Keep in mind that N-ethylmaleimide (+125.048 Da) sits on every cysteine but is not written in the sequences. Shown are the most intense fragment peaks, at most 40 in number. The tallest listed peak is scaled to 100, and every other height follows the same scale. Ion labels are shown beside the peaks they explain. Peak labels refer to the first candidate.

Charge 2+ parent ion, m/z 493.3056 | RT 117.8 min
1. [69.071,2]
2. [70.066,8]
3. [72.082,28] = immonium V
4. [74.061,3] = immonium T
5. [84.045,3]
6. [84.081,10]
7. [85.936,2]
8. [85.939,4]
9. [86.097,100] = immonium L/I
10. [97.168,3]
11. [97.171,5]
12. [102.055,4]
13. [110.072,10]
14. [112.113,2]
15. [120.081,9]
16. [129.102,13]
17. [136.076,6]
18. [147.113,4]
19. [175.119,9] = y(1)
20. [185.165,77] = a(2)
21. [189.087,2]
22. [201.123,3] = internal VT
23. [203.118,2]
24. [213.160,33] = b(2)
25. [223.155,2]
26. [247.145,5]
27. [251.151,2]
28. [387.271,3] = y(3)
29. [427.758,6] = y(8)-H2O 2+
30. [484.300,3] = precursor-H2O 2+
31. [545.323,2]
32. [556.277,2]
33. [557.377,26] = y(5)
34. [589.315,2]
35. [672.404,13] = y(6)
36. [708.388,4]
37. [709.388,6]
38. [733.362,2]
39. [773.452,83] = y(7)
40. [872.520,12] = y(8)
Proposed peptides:
1) IVTDGLVLR, probability 99%
Chemical formula: C44H80N12O13
Monoisotopic mass: 984.5968 Da
Explained intensity: 78%
Cleavages seen: 6 of 8
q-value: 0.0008
Source protein: Protein virilizer (vir, Q9W1R5)
Taxon: Drosophila melanogaster

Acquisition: The material is from Drosophila melanogaster. The sample: strain: S2R+; material: cells; genotype: control knockdown (lacZ dsRNA). The sample was digested using trypsin. Run on Q Exactive Plus, fragmented with HCD.